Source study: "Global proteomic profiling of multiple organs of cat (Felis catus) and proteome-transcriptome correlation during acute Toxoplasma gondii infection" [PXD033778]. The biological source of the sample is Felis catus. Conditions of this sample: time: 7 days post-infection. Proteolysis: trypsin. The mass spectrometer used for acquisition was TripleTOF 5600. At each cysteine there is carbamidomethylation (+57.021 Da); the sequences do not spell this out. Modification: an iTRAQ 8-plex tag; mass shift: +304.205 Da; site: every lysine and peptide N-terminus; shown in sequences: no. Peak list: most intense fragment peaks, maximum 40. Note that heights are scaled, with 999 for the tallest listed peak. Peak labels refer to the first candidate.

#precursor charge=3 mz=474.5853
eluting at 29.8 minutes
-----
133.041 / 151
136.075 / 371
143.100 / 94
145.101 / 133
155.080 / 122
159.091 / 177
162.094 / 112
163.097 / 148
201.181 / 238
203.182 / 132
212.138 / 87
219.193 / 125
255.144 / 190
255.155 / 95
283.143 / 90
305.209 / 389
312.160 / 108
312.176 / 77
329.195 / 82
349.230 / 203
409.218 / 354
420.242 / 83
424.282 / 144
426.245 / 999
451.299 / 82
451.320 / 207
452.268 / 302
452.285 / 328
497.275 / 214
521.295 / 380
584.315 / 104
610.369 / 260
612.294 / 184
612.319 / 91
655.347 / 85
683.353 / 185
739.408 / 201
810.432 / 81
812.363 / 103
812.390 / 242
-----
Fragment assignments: {"329.195": "y3", "426.245": "y4", "497.275": "y5", "610.369": "y6", "739.408": "y7", "810.432": "y8", "452.285": "b1", "612.319": "b2", "683.353": "b3", "812.390": "b4", "255.144": "y2-NH3", "409.218": "y4-NH3", "424.282": "a1", "584.315": "a2", "655.347": "a3", "155.080": "int. PG"}
Candidate: FCAELAPGPR
Confidence: high, 99%
Chemical formula: C56[13C]7H100N17[15N]O17S; Calculated mass: 1420.7440 Da; Mass error: -7.0 ppm; Intensity explained: 47%; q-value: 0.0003; From protein: UDP-N-acetylglucosamine pyrophosphorylase 1 like 1 (UAP1L1, A0ABI7Z7D8); Location: 22-31; Observed mass: 1420.734 Da